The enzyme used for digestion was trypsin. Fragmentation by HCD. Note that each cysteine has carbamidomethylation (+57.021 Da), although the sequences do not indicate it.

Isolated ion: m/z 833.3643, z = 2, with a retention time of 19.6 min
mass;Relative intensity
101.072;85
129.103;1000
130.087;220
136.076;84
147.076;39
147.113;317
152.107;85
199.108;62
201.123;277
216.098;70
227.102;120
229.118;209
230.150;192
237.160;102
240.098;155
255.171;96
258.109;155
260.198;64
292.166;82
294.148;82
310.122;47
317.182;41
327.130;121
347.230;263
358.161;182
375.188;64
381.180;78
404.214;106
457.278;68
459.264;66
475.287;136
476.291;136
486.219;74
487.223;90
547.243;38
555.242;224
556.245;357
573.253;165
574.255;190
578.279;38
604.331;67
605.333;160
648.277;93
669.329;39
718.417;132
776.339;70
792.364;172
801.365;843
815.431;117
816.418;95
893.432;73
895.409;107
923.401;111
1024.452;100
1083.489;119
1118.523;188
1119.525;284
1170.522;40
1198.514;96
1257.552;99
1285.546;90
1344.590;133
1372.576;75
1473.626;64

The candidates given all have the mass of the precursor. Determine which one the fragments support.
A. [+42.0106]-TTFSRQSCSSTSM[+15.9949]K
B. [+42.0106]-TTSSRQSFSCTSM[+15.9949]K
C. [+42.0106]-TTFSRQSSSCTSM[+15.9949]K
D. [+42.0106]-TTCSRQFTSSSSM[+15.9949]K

D.

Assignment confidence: 99%
Explained peaks:
immonium Q	101.072
y_1-H2O	129.103
y_1-NH3	130.087
y_1	147.113
b_2-H2O	227.102
y_2-CH4SO	230.150
y_2	294.148
y_3-CH4SO	317.182
y_3	381.180
y_4-CH4SO	404.214
b_9-H2O++	547.243
y_5	555.242
b_9++	556.245
y_6-CH4SO	578.279
b_5	648.277
b_6	776.339
parent-CH4SO++	801.365
a_7	895.409
b_7	923.401
b_8	1024.452
a_10	1170.522
b_10	1198.514
a_11	1257.552
b_11	1285.546
a_12	1344.590
b_12	1372.576